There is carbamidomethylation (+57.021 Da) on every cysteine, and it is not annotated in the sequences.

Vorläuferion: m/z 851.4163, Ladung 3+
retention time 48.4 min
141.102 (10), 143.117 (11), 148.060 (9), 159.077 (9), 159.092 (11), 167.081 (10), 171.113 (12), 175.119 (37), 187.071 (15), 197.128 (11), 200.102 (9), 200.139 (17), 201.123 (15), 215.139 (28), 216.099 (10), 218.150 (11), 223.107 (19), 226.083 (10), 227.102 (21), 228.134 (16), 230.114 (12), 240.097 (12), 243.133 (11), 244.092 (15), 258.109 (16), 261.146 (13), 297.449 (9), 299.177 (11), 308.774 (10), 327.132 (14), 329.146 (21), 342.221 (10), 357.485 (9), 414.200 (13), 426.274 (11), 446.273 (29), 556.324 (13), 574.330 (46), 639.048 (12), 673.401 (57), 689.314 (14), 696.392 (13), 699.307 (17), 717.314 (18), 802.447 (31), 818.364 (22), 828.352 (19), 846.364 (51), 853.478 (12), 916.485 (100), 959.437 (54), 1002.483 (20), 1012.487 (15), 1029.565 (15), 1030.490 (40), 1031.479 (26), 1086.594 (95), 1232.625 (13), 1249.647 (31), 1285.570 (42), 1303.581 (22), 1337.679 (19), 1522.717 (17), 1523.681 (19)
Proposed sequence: ETDRSQELAGESYGLNEVQASIR
Confidence: high
Theoretical neutral mass: 2551.2150 Da
Mass error: +4.7 ppm
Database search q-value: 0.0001
From protein: Nucleoporin NIC96 (MMYC01_206918, A0A175VXW7)
Neutral mass: 2551.227 Da
Order taken from the database: E1-Q6, G10-S12, A20-I22
Peak annotations: 143.117 internal-GL-CO; 159.077 internal-AS; 171.113 internal-GL; 175.119 y1; 187.071 internal-GE; 200.102 internal-QA; 200.139 internal-LN-CO; 201.123 internal-SI; 215.139 internal-EL-CO; 216.099 internal-SQ; 226.083 internal-NE-H2O; 228.134 internal-LN; 230.114 internal-QE-CO; 240.097 internal-QE-H2O; 243.133 internal-EL; 244.092 internal-NE; 258.109 internal-QE; 414.200 internal-GLNE; 446.273 y4; 556.324 y5-H2O; 574.330 y5; 673.401 y6; 699.307 b6-H2O; 717.314 b6; 802.447 y7; 818.364 a7; 828.352 b7-H2O; 846.364 b7; 916.485 y8; 959.437 b8; 1002.483 a9; 1012.487 b9-H2O; 1029.565 y9; 1030.490 b9; 1086.594 y10; 1232.625 y11-NH3; 1249.647 y11; 1285.570 b12-H2O; 1303.581 b12; 1523.681 b14

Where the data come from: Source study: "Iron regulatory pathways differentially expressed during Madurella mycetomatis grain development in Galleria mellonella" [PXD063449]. Sample origin: Madurella mycetomatis. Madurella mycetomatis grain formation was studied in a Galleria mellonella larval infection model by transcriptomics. Conditions of this sample: strain: MM55; material: mycelia; treatment: iron limitation; time: 7 days; medium: iron-deplete yeast nitrogen base with glucose and glutamine, pH 6.5; extract: SDS lysate, FASP tryptic digest. Digestion: trypsin. Tandem mass spectra were obtained on Q Exactive by means of HCD fragmentation.